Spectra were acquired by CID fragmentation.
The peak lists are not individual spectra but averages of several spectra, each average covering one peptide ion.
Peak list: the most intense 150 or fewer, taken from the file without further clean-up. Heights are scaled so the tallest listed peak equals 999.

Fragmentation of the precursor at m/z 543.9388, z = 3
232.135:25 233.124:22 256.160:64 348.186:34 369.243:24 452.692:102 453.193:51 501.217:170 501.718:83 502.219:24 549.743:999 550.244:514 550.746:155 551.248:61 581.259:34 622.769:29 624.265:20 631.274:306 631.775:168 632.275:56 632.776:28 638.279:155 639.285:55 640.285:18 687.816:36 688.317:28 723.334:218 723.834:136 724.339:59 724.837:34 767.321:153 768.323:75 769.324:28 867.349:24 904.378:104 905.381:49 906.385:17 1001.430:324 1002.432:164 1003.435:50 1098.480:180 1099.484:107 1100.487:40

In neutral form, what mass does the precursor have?
With 1.00728 as the proton mass, (m/z − 1.00728) × 3 = 1628.795 Da.

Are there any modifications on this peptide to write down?
No, nothing to report.

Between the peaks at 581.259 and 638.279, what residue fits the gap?
The peaks are 57.020 apart, matching glycine (G) with residue mass 57.021.

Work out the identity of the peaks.
232.14: y2 +GR | 581.26: y5 +GYE | 638.28: y6 +G | 767.32: y7 +E | 904.38: y8 +H | 452.69: y8++ | 1001.43: y9 +P | 501.22: y9++ | 1098.48: y10 +P | 549.74: y10++ | 631.27: y11++ +Y | 687.82: y12++ +I | 723.33: y13++ +A | 256.16: b3 +ALA | 369.24: b4 +I | 348.19: int AIY | 453.19: y8++ isotope | 501.72: y9++ isotope | 502.22: y9++ 2nd isotope | 550.24: y10++ isotope | 550.75: y10++ 2nd isotope | 551.25: y10++ 3rd isotope | 631.78: y11++ isotope | 632.28: y11++ 2nd isotope | 632.78: y11++ 3rd isotope | 639.29: y6 isotope | 640.29: y6 2nd isotope | 688.32: y12++ isotope | 723.83: y13++ isotope | 724.34: y13++ 2nd isotope | 724.84: y13++ 3rd isotope | 768.32: y7 isotope | 769.32: y7 2nd isotope | 905.38: y8 isotope | 906.39: y8 2nd isotope | 1002.43: y9 isotope | 1003.44: y9 2nd isotope | 1099.48: y10 isotope | 1100.49: y10 2nd isotope

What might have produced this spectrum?
ALAIYPPHEGGYEGR
Probability: 99%